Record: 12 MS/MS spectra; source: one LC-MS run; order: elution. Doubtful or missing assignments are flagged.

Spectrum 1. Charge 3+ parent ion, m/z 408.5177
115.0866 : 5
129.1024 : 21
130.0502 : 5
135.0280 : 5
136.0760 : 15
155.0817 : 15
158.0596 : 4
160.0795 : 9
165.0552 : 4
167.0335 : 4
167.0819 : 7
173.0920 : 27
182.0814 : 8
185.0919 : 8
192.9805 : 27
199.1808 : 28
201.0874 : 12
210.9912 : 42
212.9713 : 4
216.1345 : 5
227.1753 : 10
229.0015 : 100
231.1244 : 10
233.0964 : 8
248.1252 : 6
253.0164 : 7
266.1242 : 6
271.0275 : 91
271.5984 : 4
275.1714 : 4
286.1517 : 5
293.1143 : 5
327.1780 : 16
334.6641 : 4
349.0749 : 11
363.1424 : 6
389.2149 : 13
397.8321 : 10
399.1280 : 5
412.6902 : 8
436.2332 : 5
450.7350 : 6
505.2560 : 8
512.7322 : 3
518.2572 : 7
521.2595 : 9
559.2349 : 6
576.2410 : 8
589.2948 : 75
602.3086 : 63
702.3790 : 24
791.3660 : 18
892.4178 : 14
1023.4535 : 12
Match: AEMTSKHQEY
Est. probability: 0.90
Next best: nothing close
PTMs: none; Error: +2.0 ppm; Intensity explained: 15%; Order not fixed by the main ion series: A1-E2, S5-K6, H7-E9
Identified fragments:
115.0866 : 5 ?
129.1024 : 21 ?
130.0502 : 5 ?
135.0280 : 5 ?
136.0760 : 15 Y immonium
155.0817 : 15 ?
158.0596 : 4 ?
160.0795 : 9 ?
165.0552 : 4 ?
167.0335 : 4 ?
167.0819 : 7 ?
173.0920 : 27 a2
182.0814 : 8 y1
185.0919 : 8 ?
192.9805 : 27 ?
199.1808 : 28 ?
201.0874 : 12 b2
210.9912 : 42 ?
212.9713 : 4 ?
216.1345 : 5 ?
227.1753 : 10 ?
229.0015 : 100 ?
231.1244 : 10 ?
233.0964 : 8 ?
248.1252 : 6 ?
253.0164 : 7 ?
266.1242 : 6 ?
271.0275 : 91 ?
271.5984 : 4 ?
275.1714 : 4 ?
286.1517 : 5 ?
293.1143 : 5 y2-H2O
327.1780 : 16 ?
334.6641 : 4 ?
349.0749 : 11 ?
363.1424 : 6 ?
389.2149 : 13 ?
397.8321 : 10 ?
399.1280 : 5 ?
412.6902 : 8 ?
436.2332 : 5 ?
450.7350 : 6 ?
505.2560 : 8 ?
512.7322 : 3 b9-H2O 2+
518.2572 : 7 ?
521.2595 : 9 ?
559.2349 : 6 ?
576.2410 : 8 y4
589.2948 : 75 ?
602.3086 : 63 ?
702.3790 : 24 ?
791.3660 : 18 y6
892.4178 : 14 y7
1023.4535 : 12 y8

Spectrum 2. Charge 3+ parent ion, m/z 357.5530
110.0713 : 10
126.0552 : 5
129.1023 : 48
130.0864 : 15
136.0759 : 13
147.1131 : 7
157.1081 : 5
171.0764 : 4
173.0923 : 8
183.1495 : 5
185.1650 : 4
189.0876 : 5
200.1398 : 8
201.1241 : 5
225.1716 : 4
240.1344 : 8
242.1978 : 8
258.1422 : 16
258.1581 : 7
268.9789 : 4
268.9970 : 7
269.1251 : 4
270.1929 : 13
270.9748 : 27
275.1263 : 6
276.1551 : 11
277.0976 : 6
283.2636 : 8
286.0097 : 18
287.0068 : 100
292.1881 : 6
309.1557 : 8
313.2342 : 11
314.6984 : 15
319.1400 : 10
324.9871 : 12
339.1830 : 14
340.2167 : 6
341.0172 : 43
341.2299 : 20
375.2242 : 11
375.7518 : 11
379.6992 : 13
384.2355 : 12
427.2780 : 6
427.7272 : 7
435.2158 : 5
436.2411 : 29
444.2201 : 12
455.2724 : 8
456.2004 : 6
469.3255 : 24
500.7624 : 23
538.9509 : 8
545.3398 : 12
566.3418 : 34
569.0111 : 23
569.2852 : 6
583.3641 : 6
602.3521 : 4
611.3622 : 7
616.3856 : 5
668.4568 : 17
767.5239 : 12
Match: RLNAALREK
Est. probability: 0.90
Next best: nothing close
PTMs: none; Error: +1.4 ppm; Intensity explained: 19%; Order not fixed by the main ion series: R1-L2, L6-R7
Identified fragments:
110.0713 : 10 ?
126.0552 : 5 ?
129.1023 : 48 y1-H2O
130.0864 : 15 y1-NH3
136.0759 : 13 ?
147.1131 : 7 y1
157.1081 : 5 ?
171.0764 : 4 ?
173.0923 : 8 ?
183.1495 : 5 ?
185.1650 : 4 ?
189.0876 : 5 ?
200.1398 : 8 ?
201.1241 : 5 ?
225.1716 : 4 ?
240.1344 : 8 ?
242.1978 : 8 a2
258.1422 : 16 y2-H2O
258.1581 : 7 ?
268.9789 : 4 ?
268.9970 : 7 ?
269.1251 : 4 ?
270.1929 : 13 b2
270.9748 : 27 ?
275.1263 : 6 ?
276.1551 : 11 y2
277.0976 : 6 ?
283.2636 : 8 ?
286.0097 : 18 ?
287.0068 : 100 ?
292.1881 : 6 ?
309.1557 : 8 ?
313.2342 : 11 ?
314.6984 : 15 ?
319.1400 : 10 ?
324.9871 : 12 ?
339.1830 : 14 ?
340.2167 : 6 ?
341.0172 : 43 ?
341.2299 : 20 ?
375.2242 : 11 ?
375.7518 : 11 ?
379.6992 : 13 ?
384.2355 : 12 b3
427.2780 : 6 a4
427.7272 : 7 ?
435.2158 : 5 ?
436.2411 : 29 ?
444.2201 : 12 ?
455.2724 : 8 b4
456.2004 : 6 ?
469.3255 : 24 ?
500.7624 : 23 ?
538.9509 : 8 ?
545.3398 : 12 y4
566.3418 : 34 ?
569.0111 : 23 ?
569.2852 : 6 ?
583.3641 : 6 ?
602.3521 : 4 ?
611.3622 : 7 ?
616.3856 : 5 ?
668.4568 : 17 ?
767.5239 : 12 ?
Probably co-isolated: RIAKNLVEK (3+), giving b3 = 341.2299; y3 = 375.2242; b4 = 469.3255; b5 = 583.3641; y5 = 602.3521

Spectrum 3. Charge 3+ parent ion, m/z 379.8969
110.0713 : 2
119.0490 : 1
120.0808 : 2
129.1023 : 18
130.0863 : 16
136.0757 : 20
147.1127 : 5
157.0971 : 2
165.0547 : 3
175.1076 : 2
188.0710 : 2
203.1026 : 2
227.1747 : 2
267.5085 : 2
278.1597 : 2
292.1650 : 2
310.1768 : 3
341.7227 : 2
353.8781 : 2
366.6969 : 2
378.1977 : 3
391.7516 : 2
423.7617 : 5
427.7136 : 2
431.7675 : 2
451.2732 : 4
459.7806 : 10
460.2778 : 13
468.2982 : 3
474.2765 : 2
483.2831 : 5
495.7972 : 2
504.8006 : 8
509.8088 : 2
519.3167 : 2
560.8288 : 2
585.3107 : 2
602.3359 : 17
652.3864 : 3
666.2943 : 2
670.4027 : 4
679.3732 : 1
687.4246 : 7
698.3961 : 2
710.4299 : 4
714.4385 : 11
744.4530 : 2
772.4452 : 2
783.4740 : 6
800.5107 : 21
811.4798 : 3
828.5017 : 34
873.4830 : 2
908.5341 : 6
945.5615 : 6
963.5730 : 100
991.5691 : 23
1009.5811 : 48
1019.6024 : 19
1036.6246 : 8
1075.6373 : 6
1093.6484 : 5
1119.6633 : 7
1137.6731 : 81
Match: TTSRRILYK
Est. probability: 0.95
Next best: nothing close
PTMs: none; Error: +2.0 ppm; Intensity explained: 66%; Order not fixed by the main ion series: S3-R5
Identified fragments:
110.0713 : 2 ?
119.0490 : 1 ?
120.0808 : 2 ?
129.1023 : 18 y1-H2O
130.0863 : 16 y1-NH3
136.0757 : 20 Y immonium
147.1127 : 5 y1
157.0971 : 2 ?
165.0547 : 3 ?
175.1076 : 2 a2
188.0710 : 2 ?
203.1026 : 2 b2
227.1747 : 2 ?
267.5085 : 2 ?
278.1597 : 2 ?
292.1650 : 2 y2-H2O
310.1768 : 3 y2
341.7227 : 2 ?
353.8781 : 2 ?
366.6969 : 2 ?
378.1977 : 3 ?
391.7516 : 2 ?
423.7617 : 5 ?
427.7136 : 2 ?
431.7675 : 2 ?
451.2732 : 4 ?
459.7806 : 10 y7-NH3 2+
460.2778 : 13 ?
468.2982 : 3 ?
474.2765 : 2 ?
483.2831 : 5 ?
495.7972 : 2 ?
504.8006 : 8 ?
509.8088 : 2 y8-H2O 2+
519.3167 : 2 y4-NH3
560.8288 : 2 ?
585.3107 : 2 b5-NH3
602.3359 : 17 b5
652.3864 : 3 ?
666.2943 : 2 ?
670.4027 : 4 ?
679.3732 : 1 ?
687.4246 : 7 ?
698.3961 : 2 b6-NH3
710.4299 : 4 ?
714.4385 : 11 ?
744.4530 : 2 ?
772.4452 : 2 ?
783.4740 : 6 ?
800.5107 : 21 a7
811.4798 : 3 b7-NH3
828.5017 : 34 b7
873.4830 : 2 ?
908.5341 : 6 ?
945.5615 : 6 ?
963.5730 : 100 a8
991.5691 : 23 b8
1009.5811 : 48 ?
1019.6024 : 19 y8-NH3
1036.6246 : 8 y8
1075.6373 : 6 ?
1093.6484 : 5 ?
1119.6633 : 7 ?
1137.6731 : 81 precursor

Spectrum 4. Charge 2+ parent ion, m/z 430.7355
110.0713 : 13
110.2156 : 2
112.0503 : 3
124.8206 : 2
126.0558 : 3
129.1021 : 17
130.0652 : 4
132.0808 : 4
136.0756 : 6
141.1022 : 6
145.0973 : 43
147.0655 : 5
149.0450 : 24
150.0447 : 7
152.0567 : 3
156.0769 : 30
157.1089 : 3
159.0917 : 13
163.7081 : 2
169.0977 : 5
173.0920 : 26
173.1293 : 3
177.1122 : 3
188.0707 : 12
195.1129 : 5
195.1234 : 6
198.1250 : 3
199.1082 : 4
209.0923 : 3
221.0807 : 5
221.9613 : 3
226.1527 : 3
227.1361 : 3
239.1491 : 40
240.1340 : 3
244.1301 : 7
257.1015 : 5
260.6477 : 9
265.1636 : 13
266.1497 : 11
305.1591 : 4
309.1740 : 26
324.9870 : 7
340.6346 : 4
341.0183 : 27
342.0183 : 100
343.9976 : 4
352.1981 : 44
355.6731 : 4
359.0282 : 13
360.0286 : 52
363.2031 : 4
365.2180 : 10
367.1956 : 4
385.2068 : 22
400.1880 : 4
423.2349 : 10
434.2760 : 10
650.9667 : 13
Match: TAAPPAPVH
Est. probability: 0.85
Next best: anything else, 0.15
PTMs: none; Error: +1.4 ppm; Intensity explained: 33%; Order not fixed by the main ion series: T1-A2, P7-V8
Identified fragments:
110.0713 : 13 H immonium
110.2156 : 2 ?
112.0503 : 3 ?
124.8206 : 2 ?
126.0558 : 3 ?
129.1021 : 17 ?
130.0652 : 4 ?
132.0808 : 4 ?
136.0756 : 6 ?
141.1022 : 6 ?
145.0973 : 43 a2
147.0655 : 5 ?
149.0450 : 24 ?
150.0447 : 7 ?
152.0567 : 3 ?
156.0769 : 30 y1
157.1089 : 3 ?
159.0917 : 13 ?
163.7081 : 2 ?
169.0977 : 5 ?
173.0920 : 26 b2
173.1293 : 3 ?
177.1122 : 3 ?
188.0707 : 12 ?
195.1129 : 5 ?
195.1234 : 6 ?
198.1250 : 3 ?
199.1082 : 4 ?
209.0923 : 3 ?
221.0807 : 5 ?
221.9613 : 3 ?
226.1527 : 3 ?
227.1361 : 3 ?
239.1491 : 40 ?
240.1340 : 3 int. AAP
244.1301 : 7 b3
257.1015 : 5 ?
260.6477 : 9 y5 2+
265.1636 : 13 ?
266.1497 : 11 int. APP
305.1591 : 4 ?
309.1740 : 26 y6 2+
324.9870 : 7 ?
340.6346 : 4 ?
341.0183 : 27 ?
342.0183 : 100 ?
343.9976 : 4 ?
352.1981 : 44 y3
355.6731 : 4 ?
359.0282 : 13 ?
360.0286 : 52 ?
363.2031 : 4 int. PPAP
365.2180 : 10 int. PAPV
367.1956 : 4 ?
385.2068 : 22 ?
400.1880 : 4 ?
423.2349 : 10 y4
434.2760 : 10 ?
650.9667 : 13 ?

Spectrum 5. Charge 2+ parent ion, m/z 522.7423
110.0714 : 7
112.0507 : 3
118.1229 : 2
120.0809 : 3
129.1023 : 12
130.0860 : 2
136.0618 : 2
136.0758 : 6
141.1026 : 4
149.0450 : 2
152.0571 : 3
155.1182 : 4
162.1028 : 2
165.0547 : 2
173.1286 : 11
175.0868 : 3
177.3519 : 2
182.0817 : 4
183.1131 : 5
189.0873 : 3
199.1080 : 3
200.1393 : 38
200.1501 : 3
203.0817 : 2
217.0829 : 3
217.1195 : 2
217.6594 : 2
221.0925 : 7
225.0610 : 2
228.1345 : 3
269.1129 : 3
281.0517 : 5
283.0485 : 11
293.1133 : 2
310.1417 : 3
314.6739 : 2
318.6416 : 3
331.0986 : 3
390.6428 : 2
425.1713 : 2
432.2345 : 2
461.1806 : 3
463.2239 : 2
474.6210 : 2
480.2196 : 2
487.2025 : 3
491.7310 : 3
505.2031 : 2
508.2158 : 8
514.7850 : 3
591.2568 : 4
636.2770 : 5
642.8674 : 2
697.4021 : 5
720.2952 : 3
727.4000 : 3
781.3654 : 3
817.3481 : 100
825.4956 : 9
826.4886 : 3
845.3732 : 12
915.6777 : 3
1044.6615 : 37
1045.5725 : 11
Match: NIPEGSHQY
Est. probability: 0.90
Next best: nothing close
PTMs: none; Error: +2.7 ppm; Intensity explained: 45%; Order not fixed by the main ion series: N1-I2, G5-H7
Identified fragments:
110.0714 : 7 H immonium
112.0507 : 3 ?
118.1229 : 2 ?
120.0809 : 3 ?
129.1023 : 12 ?
130.0860 : 2 ?
136.0618 : 2 ?
136.0758 : 6 Y immonium
141.1026 : 4 ?
149.0450 : 2 ?
152.0571 : 3 ?
155.1182 : 4 ?
162.1028 : 2 ?
165.0547 : 2 ?
173.1286 : 11 ?
175.0868 : 3 ?
177.3519 : 2 ?
182.0817 : 4 y1
183.1131 : 5 ?
189.0873 : 3 ?
199.1080 : 3 ?
200.1393 : 38 a2
200.1501 : 3 ?
203.0817 : 2 ?
217.0829 : 3 ?
217.1195 : 2 ?
217.6594 : 2 ?
221.0925 : 7 ?
225.0610 : 2 ?
228.1345 : 3 b2
269.1129 : 3 ?
281.0517 : 5 ?
283.0485 : 11 ?
293.1133 : 2 y2-NH3
310.1417 : 3 y2
314.6739 : 2 ?
318.6416 : 3 ?
331.0986 : 3 ?
390.6428 : 2 ?
425.1713 : 2 ?
432.2345 : 2 ?
461.1806 : 3 ?
463.2239 : 2 ?
474.6210 : 2 ?
480.2196 : 2 ?
487.2025 : 3 ?
491.7310 : 3 ?
505.2031 : 2 ?
508.2158 : 8 int. PEGSH
514.7850 : 3 ?
591.2568 : 4 y5
636.2770 : 5 int. PEGSHQ
642.8674 : 2 ?
697.4021 : 5 ?
720.2952 : 3 y6
727.4000 : 3 ?
781.3654 : 3 ?
817.3481 : 100 y7
825.4956 : 9 ?
826.4886 : 3 ?
845.3732 : 12 ?
915.6777 : 3 ?
1044.6615 : 37 ?
1045.5725 : 11 ?

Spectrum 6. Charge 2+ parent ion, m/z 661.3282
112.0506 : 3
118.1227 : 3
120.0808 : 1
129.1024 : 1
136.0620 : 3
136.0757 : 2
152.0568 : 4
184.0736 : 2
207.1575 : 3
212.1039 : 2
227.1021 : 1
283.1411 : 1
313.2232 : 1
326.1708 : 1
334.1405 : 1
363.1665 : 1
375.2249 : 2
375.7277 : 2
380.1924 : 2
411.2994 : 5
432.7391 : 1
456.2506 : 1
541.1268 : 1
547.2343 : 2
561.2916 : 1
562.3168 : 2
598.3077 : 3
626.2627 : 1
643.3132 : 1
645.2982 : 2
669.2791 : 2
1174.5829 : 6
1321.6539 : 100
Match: no peptide assigned

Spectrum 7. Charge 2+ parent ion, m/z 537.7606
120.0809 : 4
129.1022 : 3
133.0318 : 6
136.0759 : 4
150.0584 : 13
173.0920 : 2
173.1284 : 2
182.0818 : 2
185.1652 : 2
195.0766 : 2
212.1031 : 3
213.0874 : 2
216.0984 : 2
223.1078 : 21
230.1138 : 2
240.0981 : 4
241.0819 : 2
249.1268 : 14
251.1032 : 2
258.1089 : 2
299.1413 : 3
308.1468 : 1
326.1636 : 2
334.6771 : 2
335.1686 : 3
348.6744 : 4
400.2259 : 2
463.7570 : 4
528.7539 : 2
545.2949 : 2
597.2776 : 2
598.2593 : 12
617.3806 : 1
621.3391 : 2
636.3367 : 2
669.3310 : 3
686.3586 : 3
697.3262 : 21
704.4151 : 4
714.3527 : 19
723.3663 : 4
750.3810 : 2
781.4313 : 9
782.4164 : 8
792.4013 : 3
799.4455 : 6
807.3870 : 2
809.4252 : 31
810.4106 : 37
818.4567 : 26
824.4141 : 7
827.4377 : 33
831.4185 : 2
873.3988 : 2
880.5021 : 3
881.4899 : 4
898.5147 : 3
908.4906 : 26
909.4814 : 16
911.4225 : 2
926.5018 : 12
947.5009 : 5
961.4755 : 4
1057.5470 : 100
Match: QEPVPTATTM
Est. probability: 0.80
Next best: anything else, 0.20
Identified fragments:
120.0809 : 4 ?
129.1022 : 3 ?
133.0318 : 6 ?
136.0759 : 4 ?
150.0584 : 13 y1
173.0920 : 2 ?
173.1284 : 2 ?
182.0818 : 2 ?
185.1652 : 2 ?
195.0766 : 2 ?
212.1031 : 3 ?
213.0874 : 2 ?
216.0984 : 2 ?
223.1078 : 21 ?
230.1138 : 2 a2
240.0981 : 4 b2-H2O
241.0819 : 2 b2-NH3
249.1268 : 14 ?
251.1032 : 2 y2
258.1089 : 2 b2
299.1413 : 3 ?
308.1468 : 1 ?
326.1636 : 2 ?
334.6771 : 2 ?
335.1686 : 3 ?
348.6744 : 4 ?
400.2259 : 2 ?
463.7570 : 4 ?
528.7539 : 2 precursor-H2O 2+
545.2949 : 2 ?
597.2776 : 2 ?
598.2593 : 12 ?
617.3806 : 1 ?
621.3391 : 2 ?
636.3367 : 2 ?
669.3310 : 3 ?
686.3586 : 3 ?
697.3262 : 21 ?
704.4151 : 4 ?
714.3527 : 19 ?
723.3663 : 4 b7
750.3810 : 2 ?
781.4313 : 9 ?
782.4164 : 8 ?
792.4013 : 3 ?
799.4455 : 6 ?
807.3870 : 2 b8-NH3
809.4252 : 31 ?
810.4106 : 37 ?
818.4567 : 26 ?
824.4141 : 7 b8
827.4377 : 33 ?
831.4185 : 2 ?
873.3988 : 2 ?
880.5021 : 3 ?
881.4899 : 4 ?
898.5147 : 3 ?
908.4906 : 26 ?
909.4814 : 16 ?
911.4225 : 2 ?
926.5018 : 12 ?
947.5009 : 5 ?
961.4755 : 4 ?
1057.5470 : 100 ?
Probably co-isolated: QENSRVIVM (2+), giving y2 = 249.1268; y5 = 617.3806; y6 = 704.4151; b6 = 714.3527; y7 = 818.4567; b7 = 827.4377; b8 = 926.5018; y8 = 947.5009

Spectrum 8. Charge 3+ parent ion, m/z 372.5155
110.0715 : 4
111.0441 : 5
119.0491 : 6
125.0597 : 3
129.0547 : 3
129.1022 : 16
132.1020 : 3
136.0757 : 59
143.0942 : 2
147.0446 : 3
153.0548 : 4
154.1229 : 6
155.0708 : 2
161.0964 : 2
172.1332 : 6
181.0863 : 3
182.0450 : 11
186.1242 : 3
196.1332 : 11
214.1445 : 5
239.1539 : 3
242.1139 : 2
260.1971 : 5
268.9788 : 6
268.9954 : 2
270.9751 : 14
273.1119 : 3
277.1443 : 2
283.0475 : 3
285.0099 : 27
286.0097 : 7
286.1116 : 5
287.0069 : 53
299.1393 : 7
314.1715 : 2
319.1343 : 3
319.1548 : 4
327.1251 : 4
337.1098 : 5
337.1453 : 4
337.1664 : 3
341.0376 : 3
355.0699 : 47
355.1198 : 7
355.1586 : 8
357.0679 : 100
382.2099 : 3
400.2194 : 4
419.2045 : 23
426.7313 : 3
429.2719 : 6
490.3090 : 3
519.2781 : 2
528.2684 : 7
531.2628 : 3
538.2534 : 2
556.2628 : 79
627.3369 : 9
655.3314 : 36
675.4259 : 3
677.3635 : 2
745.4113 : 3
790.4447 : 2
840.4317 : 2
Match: unassigned

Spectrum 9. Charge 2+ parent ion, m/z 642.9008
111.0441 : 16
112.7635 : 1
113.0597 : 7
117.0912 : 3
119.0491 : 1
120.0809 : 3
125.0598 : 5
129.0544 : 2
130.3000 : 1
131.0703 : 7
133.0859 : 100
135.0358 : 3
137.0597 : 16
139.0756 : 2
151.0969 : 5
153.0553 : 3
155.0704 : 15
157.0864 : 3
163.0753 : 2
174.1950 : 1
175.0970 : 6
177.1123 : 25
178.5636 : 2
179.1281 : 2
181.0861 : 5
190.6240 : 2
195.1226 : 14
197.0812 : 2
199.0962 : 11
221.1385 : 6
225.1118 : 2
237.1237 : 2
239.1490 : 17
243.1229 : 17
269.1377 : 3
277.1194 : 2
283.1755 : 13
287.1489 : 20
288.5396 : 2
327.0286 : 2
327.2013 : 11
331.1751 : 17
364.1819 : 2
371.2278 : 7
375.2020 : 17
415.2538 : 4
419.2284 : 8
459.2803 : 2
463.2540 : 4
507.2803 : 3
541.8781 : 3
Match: not identified

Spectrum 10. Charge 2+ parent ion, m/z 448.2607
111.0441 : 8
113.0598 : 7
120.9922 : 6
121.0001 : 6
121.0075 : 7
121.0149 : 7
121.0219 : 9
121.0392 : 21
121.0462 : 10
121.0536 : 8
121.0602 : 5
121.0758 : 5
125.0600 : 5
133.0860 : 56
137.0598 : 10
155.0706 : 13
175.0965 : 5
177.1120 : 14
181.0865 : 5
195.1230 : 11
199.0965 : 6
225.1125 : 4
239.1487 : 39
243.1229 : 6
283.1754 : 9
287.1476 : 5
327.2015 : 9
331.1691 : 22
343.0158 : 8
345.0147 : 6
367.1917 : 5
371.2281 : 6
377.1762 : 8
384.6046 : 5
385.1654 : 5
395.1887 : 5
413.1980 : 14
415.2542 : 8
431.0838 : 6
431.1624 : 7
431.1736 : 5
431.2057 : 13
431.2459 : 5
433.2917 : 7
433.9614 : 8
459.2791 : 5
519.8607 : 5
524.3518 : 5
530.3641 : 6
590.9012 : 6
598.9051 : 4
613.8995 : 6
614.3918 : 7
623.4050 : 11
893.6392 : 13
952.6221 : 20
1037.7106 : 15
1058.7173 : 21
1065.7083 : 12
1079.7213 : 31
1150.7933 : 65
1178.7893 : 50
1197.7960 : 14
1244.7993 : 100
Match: unassigned

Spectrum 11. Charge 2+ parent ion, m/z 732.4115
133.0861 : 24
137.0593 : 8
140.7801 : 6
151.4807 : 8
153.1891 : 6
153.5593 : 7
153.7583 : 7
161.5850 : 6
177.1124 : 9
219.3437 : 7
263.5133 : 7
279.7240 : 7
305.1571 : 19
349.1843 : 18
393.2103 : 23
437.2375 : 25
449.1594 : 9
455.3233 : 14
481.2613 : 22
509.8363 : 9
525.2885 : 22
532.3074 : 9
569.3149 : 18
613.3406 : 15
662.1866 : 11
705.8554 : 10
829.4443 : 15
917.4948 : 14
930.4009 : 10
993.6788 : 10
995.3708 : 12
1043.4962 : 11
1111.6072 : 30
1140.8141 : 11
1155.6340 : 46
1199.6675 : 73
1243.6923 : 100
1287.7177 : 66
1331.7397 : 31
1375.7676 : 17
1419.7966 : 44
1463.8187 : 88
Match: unidentified

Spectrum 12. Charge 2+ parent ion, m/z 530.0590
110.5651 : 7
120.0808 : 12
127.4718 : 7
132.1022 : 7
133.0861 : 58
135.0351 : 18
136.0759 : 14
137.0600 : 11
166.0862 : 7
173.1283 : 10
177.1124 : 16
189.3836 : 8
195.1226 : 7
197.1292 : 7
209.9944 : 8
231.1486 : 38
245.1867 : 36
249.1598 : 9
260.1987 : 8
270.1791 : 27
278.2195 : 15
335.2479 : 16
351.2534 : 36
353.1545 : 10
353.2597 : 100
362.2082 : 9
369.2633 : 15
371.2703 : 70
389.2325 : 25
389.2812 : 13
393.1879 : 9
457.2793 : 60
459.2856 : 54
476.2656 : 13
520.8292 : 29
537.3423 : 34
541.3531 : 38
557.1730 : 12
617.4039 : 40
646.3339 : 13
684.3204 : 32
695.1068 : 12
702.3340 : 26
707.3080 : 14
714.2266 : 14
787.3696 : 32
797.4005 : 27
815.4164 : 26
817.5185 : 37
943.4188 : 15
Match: unassigned

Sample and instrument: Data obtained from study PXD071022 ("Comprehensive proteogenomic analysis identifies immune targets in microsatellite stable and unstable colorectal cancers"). The sample under study is from Homo sapiens. Experimental condition: material: primary tumor tissue (sigmoid colon); clinical group: colon adenocarcinoma; extract: HLA class I peptides (W6/32 immunoprecipitation). Note that the peptides were measured with no protease digestion. Data acquired on Orbitrap Ascend.